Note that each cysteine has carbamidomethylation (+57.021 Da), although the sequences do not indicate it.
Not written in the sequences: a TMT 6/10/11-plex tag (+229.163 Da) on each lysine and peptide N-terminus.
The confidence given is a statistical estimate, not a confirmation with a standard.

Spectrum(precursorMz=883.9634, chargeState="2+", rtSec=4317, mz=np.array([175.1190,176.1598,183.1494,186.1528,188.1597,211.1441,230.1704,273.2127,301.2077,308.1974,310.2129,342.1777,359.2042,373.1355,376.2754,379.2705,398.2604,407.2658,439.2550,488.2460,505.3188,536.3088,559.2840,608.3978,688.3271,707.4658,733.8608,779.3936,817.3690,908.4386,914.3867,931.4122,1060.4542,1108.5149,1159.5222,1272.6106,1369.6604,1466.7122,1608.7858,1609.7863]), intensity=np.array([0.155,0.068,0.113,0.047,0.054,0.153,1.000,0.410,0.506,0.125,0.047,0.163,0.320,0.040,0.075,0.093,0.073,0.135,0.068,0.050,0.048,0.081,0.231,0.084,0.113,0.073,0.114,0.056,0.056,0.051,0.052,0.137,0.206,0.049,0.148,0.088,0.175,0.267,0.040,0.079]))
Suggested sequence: APPLVENEEAEPSR, probability 99%
Modified residues: only the fixed ones | Molecular formula: C73[13C]4H124N19[15N]O27 | Precursor mass error: +4.1 ppm | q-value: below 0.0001 | From protein: PDZ domain-containing protein GIPC1 (Gipc1, Q9Z0G0) | Observed mass: 1765.912 Da
Fragment assignments:
ion	m/z
y1	175.1190
PL-CO internal	183.1494
PL internal	211.1441
intact tag	230.1704
a1	273.2127
b1	301.2077
PPL internal	308.1974
PLV internal	310.2129
y3-NH3	342.1777
y3	359.2042
ENE internal	373.1355
b2	398.2604
PPLV internal	407.2658
PLVE internal	439.2550
y4	488.2460
PPLVE internal	536.3088
y5	559.2840
b4	608.3978
y6	688.3271
b5	707.4658
y13++	733.8608
y7	817.3690
y8-NH3	914.3867
y8	931.4122
y9	1060.4542
y10	1159.5222
y11	1272.6106
y12	1369.6604
y13	1466.7122

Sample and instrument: Source species: Mus musculus. Sample details: material: spinal cord, Triton X-100 insoluble fraction; extract: 0.5% Triton X-100 insoluble fraction. Enzymatic digestion was performed using trypsin. Instrument used: Orbitrap Fusion Lumos.